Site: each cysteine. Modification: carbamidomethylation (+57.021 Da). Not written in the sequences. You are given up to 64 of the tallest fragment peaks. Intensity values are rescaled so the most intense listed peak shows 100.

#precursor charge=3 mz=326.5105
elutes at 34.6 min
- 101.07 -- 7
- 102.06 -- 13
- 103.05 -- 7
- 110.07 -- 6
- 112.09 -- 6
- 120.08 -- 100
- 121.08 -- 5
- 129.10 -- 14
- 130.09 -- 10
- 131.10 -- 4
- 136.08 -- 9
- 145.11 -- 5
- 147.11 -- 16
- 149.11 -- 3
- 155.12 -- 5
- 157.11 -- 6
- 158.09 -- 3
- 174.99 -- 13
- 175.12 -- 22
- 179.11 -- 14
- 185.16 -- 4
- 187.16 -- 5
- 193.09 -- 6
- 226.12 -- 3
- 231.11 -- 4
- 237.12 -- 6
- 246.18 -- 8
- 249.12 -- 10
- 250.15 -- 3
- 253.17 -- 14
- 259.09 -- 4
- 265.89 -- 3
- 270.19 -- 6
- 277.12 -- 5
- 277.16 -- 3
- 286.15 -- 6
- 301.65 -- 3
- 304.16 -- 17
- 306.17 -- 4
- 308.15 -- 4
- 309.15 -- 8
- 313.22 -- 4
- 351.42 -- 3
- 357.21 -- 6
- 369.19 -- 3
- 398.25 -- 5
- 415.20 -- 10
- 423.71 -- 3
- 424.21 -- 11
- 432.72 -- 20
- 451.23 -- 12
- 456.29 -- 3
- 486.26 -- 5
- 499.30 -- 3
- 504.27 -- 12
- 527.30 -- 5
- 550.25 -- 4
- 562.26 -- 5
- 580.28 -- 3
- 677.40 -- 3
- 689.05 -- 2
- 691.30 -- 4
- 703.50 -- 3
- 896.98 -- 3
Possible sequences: {"IRQEFER": "99%"}
Elemental formula: C42H68N14O13
Theoretical neutral mass: 976.5090 Da
Explained intensity: 56%
Bonds covered: 6 of 6
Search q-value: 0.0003
Order not shown by the fragments: none
Ions assigned:
y1 175.12
y2 304.16
y3 451.23
y3 2+ 226.12
y4 580.28
y6 2+ 432.72
b2 270.19
b3 398.25
b4 527.30
y1-H2O 157.11
y1-NH3 158.09
y2-H2O 286.15
y4-H2O 562.26
y5-NH3 691.30
y6-H2O 2+ 423.71
y6-NH3 2+ 424.21
b2-NH3 253.17
a4 499.30
internal EF-CO 249.12
internal EF 277.12
immonium Q 101.07
immonium E 102.06
immonium R-NH3 112.09
immonium F 120.08

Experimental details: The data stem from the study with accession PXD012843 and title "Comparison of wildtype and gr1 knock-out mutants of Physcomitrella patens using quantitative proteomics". The sample analysed here came from Physcomitrium patens. Sample details: material: protonema; treatment: high light; time: 1 h; mixed genotypes: wild type background (plastid roGFP2 sensor line) and gr1 knockout. The proteins underwent trypsin digestion. The measurements used Q Exactive as the mass spectrometer and HCD for fragmentation.